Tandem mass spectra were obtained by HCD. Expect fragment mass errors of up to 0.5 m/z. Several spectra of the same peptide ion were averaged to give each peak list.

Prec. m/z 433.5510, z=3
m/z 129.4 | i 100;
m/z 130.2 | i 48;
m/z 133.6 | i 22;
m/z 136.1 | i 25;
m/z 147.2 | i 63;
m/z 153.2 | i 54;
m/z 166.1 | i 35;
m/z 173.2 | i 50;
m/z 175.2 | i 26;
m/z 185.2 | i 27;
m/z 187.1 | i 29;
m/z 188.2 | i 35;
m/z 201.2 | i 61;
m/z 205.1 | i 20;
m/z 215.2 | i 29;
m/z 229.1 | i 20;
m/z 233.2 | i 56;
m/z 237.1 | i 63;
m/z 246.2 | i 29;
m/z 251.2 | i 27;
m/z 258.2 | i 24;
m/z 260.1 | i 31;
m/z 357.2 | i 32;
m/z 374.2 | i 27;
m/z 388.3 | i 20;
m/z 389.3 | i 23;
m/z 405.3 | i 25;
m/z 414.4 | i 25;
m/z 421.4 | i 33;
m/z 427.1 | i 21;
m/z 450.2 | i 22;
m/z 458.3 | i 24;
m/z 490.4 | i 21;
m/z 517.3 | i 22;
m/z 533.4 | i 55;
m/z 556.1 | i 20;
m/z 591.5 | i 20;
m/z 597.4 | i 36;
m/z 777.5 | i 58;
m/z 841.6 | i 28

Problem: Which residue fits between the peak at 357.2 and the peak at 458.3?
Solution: Delta = 101.1; match: threonine (T) (residue mass 101.0).

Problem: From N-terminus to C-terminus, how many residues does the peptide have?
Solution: Number of residues: 10.

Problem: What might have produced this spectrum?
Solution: PMQTPFFM(ox)RK [0.99]

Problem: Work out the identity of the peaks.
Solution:
147.2,y1
450.2,y3
597.4,y4
841.6,y6
421.4,y6(2+)
229.1,b2
357.2,b3
458.3,b4
201.2,a2

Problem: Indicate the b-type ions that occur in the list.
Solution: b2, b3 and b4.